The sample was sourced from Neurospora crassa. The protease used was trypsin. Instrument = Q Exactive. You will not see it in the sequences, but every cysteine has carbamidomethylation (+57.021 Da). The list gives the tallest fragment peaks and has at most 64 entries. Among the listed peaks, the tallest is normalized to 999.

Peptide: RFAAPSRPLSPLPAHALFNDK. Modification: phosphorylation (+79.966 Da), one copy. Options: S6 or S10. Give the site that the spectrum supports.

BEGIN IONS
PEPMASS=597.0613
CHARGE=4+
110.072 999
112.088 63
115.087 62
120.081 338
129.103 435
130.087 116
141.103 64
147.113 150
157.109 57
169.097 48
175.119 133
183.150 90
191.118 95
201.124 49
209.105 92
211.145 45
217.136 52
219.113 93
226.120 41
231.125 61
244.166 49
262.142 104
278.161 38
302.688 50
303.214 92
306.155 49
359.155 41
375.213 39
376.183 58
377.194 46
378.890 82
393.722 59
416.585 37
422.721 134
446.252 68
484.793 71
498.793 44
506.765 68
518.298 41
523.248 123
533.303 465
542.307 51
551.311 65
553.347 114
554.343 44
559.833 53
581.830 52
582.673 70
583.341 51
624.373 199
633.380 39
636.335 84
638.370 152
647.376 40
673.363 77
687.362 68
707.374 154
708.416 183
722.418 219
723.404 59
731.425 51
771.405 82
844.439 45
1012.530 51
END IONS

S10 accounts for b7 2+ at 393.722 and b9 2+ at 498.793, which S6 cannot do. Result: site S10, RFAAPSRPLS(ph)PLPAHALFNDK.

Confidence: 98%
Annotated peaks:
m/z 110.072: imm H
m/z 112.088: imm R-NH3
m/z 120.081: imm F
m/z 129.103: y1-H2O
m/z 130.087: y1-NH3
m/z 141.103: int. AP-CO
m/z 147.113: y1
m/z 169.097: int. AP
m/z 183.150: int. PL-CO
m/z 191.118: int. FA-CO
m/z 209.105: int. AH
m/z 211.145: int. PL
m/z 219.113: int. FA
m/z 262.142: y2
m/z 306.155: int. PAH
m/z 359.155: y3-NH3
m/z 375.213: b3
m/z 376.183: y3
m/z 377.194: int. PAHA
m/z 393.722: b7 2+
m/z 422.721: y7 2+
m/z 446.252: b4
m/z 498.793: b9 2+
m/z 506.765: y9 2+
m/z 523.248: y4
m/z 533.303: b10-H3PO4 2+
m/z 581.830: b11-H3PO4 2+
m/z 636.335: y5
m/z 638.370: b12-H3PO4 2+
m/z 687.362: b12 2+
m/z 707.374: y6
m/z 722.418: b14-H3PO4 2+
m/z 771.405: b14 2+
m/z 844.439: y7
m/z 1012.530: y9